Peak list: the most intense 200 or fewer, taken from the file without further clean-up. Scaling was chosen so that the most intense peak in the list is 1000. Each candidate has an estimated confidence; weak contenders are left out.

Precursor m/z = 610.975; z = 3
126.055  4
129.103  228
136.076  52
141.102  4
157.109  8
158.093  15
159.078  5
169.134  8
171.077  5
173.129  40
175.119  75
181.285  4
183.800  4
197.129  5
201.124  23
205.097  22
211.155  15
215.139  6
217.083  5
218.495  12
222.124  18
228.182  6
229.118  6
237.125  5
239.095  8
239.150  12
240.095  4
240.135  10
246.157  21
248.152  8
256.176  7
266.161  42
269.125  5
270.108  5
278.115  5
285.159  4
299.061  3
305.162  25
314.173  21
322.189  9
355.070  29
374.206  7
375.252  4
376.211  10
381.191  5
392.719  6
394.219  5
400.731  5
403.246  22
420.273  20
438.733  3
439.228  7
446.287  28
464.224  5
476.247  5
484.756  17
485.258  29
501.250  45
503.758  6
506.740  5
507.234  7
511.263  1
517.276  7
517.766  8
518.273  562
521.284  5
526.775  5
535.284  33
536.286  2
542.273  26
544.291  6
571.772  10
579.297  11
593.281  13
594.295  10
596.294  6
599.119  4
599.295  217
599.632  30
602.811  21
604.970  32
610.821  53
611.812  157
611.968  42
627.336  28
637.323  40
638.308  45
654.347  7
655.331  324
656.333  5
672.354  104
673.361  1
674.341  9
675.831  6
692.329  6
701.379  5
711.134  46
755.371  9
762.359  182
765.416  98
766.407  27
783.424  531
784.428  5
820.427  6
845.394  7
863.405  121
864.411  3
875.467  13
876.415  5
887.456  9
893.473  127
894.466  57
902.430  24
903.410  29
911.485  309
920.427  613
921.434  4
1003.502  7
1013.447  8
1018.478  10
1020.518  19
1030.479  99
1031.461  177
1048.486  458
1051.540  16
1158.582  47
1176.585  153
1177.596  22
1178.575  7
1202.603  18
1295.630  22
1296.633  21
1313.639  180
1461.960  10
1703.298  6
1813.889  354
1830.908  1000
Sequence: RVFDHKQGTYGGYFR (confidence 0.99)
Formula: C84H119N25O22 | Intensity explained: 76%
Interpreted peaks:
Imm-Y 136.08
y1-H2O 157.11
y1-NH3 158.09
internal-GT 159.08
y1 175.12
a2 228.18
b2-NH3 239.15
b2 256.18
internal-HK 266.16
internal-YGG 278.12
y2-NH3 305.16
y2 322.19
a3 375.25
internal-DHK 381.19
internal-HKQ 394.22
b3 403.25
b8-NH3++ 476.25
b8++ 484.76
b4-NH3 501.25
b4 518.27
b9++ 535.28
y4 542.27
y5 599.30
parent-H2O+++ 604.97
a5 627.34
b5-H2O 637.32
b5-NH3 638.31
b5 655.33
b5 isotope 656.33
b13++ 755.37
y6 762.36
b6-H2O 765.42
b6-NH3 766.41
b6 783.42
b6 isotope 784.43
y7-H2O 845.39
y7 863.41
y7 isotope 864.41
b7-H2O 893.47
y8-NH3 903.41
b7 911.49
y8 920.43
y8 isotope 921.43
y9-H2O 1030.48
y9-NH3 1031.46
y9 1048.49
b9-H2O 1051.54
y10 1176.59
y10 isotope 1177.60
y11-H2O 1295.63
y11-H2O isotope 1296.63
y11 1313.64
parent 1830.91

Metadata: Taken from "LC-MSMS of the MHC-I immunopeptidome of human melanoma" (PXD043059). Source species: Homo sapiens. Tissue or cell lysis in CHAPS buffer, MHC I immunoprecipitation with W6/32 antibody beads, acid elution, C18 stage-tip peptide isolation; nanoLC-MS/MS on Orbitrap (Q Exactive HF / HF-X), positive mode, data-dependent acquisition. Sample details: extract: MHC class I immunoprecipitated peptides. The peptides went into the measurement without being digested by a protease.